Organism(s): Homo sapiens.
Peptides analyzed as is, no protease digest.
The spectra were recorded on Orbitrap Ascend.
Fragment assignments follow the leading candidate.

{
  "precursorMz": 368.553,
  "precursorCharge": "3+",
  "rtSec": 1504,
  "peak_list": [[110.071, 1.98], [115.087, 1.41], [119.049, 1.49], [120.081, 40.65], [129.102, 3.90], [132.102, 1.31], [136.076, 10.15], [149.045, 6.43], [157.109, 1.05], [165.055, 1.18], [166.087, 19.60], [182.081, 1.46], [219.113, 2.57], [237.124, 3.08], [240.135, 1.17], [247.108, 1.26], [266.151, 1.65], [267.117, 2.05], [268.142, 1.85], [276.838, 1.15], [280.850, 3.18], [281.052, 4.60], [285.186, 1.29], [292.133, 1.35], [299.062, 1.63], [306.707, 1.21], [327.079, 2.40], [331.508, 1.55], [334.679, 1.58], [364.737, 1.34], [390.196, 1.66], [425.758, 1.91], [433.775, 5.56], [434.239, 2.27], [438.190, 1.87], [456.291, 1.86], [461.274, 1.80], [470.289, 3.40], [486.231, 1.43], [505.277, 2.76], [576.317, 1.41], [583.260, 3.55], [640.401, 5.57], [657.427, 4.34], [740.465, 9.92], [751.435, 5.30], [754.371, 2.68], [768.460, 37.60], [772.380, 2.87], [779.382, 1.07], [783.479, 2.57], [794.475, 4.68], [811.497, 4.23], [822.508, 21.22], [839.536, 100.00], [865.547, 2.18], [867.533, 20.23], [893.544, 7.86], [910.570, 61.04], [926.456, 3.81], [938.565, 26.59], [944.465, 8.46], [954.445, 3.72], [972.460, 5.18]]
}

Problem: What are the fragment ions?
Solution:
y1 +F: 166.087
y2 +A: 237.124
b4^2: 285.186
b5 +A: 640.401
b6 +Q: 768.460
b7 +V: 867.533
b8 +A: 938.565
y2-H2O: 219.113
b6-NH3: 751.435
b7-NH3^2: 425.758
b8-NH3^2: 461.274
a6: 740.465
a7: 839.536
a8: 910.570
immonium F: 120.081

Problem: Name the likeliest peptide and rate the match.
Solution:
1. RKQRAQVAF (prob. 0.99)

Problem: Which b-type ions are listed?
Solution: b4, b5, b6, b7 and b8.

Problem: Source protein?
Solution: Erbin (ERBIN, Q96RT1), residues 454 to 462.

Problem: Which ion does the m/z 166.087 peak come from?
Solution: At m/z 166.087: y1, corresponding to the last residue (F), charge 1+.